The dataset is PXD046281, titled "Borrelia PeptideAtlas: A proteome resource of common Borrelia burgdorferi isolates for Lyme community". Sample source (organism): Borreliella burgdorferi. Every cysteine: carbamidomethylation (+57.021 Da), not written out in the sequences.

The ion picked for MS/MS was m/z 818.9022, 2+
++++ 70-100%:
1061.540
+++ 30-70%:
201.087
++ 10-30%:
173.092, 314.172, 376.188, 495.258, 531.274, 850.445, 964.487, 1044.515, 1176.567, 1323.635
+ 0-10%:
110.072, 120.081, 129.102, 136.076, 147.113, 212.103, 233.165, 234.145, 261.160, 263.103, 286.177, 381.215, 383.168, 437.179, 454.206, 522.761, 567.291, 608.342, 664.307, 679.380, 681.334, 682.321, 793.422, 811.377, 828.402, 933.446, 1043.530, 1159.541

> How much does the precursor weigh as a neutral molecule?
1635.790 Da, the result of (m/z minus 1.00728) times 2.

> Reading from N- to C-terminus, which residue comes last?
Lysine (K).

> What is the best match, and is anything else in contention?
AEIFN[Deamidated]PNGNALNFSK
Chance of being right: 0.99

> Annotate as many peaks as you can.
imm F (120.081), y1-H2O+ (129.102), y1+ (147.113), a2+ (173.092), b2+ (201.087), int PN (212.103), int IF-CO (233.165), y2+ (234.145), int IF (261.160), int FN[Deamidated] (263.103), a3+ (286.177), b3+ (314.172), int IFN[Deamidated] (376.188), y3+ (381.215), int PNGN (383.168), int PNGNA (454.206), y4+ (495.258), y10-NH3++ (522.761), y10++ (531.274), int PNGNAL (567.291), y5+ (608.342), y6+ (679.380), y7+ (793.422), y8+ (850.445), y9+ (964.487), y10-H2O+ (1043.530), y10-NH3+ (1044.515), y10+ (1061.540), y11-NH3+ (1159.541), y11+ (1176.567), y12+ (1323.635)

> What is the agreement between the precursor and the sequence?
Theoretical m/z = 818.9019, thus error = +0.3 ppm.

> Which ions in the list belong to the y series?
y1, y2, y3, y4, y5, y6, y7, y8, y9, y10, y11 and y12.

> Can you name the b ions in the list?
b2 and b3.